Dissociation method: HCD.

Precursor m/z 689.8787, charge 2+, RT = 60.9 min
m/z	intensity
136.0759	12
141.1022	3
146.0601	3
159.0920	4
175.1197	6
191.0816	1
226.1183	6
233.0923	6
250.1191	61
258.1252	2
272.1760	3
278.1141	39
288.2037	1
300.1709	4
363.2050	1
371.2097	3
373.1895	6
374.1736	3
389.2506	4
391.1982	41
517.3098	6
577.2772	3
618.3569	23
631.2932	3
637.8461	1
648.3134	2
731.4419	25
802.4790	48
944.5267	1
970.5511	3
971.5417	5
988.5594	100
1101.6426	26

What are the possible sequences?
NYIWALTQTLR 0.99

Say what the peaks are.
m/z 136.08: immonium Y
m/z 159.09: immonium W
m/z 175.12: y1
m/z 250.12: a2
m/z 258.13: int WA
m/z 272.18: int IW-CO
m/z 278.11: b2
m/z 288.20: y2
m/z 300.17: int IW
m/z 363.21: a3
m/z 371.21: int IWA
m/z 373.19: b3-H2O
m/z 374.17: b3-NH3
m/z 389.25: y3
m/z 391.20: b3
m/z 517.31: y4
m/z 577.28: b4
m/z 618.36: y5
m/z 631.29: b5-NH3
m/z 648.31: b5
m/z 731.44: y6
m/z 802.48: y7
m/z 970.55: y8-H2O
m/z 988.56: y8
m/z 1101.64: y9

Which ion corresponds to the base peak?
The ion y8 gives the peak at m/z 988.5594; it corresponds to the last 8 residues (WALTQTLR), charge 1+.

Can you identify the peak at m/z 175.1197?
The signal at m/z 175.1197 corresponds to y1, namely the last residue (R), charge 1+.

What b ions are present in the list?
b2, b3, b4 and b5.

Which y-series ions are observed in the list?
y1, y2, y3, y4, y5, y6, y7, y8 and y9.